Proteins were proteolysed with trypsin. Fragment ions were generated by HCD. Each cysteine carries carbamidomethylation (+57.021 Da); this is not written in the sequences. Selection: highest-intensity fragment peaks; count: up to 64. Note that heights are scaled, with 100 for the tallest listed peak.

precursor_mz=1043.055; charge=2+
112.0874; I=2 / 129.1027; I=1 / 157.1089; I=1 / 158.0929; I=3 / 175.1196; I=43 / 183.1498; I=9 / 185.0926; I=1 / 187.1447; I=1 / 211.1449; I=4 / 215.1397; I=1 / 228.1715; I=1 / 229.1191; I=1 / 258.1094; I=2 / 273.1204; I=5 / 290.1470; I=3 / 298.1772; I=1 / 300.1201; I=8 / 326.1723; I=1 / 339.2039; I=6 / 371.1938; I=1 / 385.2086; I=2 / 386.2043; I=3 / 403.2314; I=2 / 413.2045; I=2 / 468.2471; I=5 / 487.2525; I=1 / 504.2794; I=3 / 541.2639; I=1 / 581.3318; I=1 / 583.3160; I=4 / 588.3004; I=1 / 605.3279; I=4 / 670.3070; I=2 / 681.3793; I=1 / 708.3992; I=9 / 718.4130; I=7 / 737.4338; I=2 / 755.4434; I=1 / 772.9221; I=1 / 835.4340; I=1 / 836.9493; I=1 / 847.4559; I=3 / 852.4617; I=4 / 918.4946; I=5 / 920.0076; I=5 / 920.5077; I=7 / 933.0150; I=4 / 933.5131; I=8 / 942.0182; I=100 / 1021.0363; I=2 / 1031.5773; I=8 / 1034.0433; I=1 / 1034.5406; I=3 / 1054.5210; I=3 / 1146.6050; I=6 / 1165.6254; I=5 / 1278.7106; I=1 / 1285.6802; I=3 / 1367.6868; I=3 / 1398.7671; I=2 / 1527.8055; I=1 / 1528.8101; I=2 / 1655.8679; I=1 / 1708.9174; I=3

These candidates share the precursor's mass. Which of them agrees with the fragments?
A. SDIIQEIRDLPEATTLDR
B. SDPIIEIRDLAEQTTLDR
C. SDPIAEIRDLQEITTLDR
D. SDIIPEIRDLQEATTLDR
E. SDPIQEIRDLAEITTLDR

The answer is SDPIQEIRDLAEITTLDR, option E.

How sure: 0.99
Matched peaks: immonium R-NH3 112.0874 | y1-H2O 157.1089 | y1-NH3 158.0929 | y1 175.1196 | internal-PI-CO 183.1498 | internal-IT-CO 187.1447 | internal-PI 211.1449 | internal-IT 215.1397 | internal-DL 229.1191 | internal-QE 258.1094 | y2-NH3 273.1204 | y2 290.1470 | b3 300.1201 | internal-DPI 326.1723 | internal-PIQ 339.2039 | internal-IQE 371.1938 | a4 385.2086 | y3-NH3 386.2043 | y3 403.2314 | b4 413.2045 | internal-PIQE 468.2471 | y4-NH3 487.2525 | y4 504.2794 | b5 541.2639 | internal-PIQEI 581.3318 | y5-NH3 588.3004 | y5 605.3279 | b6 670.3070 | y12^2 708.3992 | y6 718.4130 | internal-PIQEIR 737.4338 | y13^2 772.9221 | y14^2 836.9493 | y7 847.4559 | y8 918.4946 | y16-H2O^2 933.0150 | y16-NH3^2 933.5131 | y16^2 942.0182 | y9 1031.5773 | precursor-H2O^2 1034.0433 | precursor-NH3^2 1034.5406 | b9 1054.5210 | y10 1146.6050 | y11-NH3 1285.6802 | b12 1367.6868 | y12-NH3 1398.7671 | y13-NH3 1527.8055 | y13-NH3+i 1528.8101 | y14-NH3 1655.8679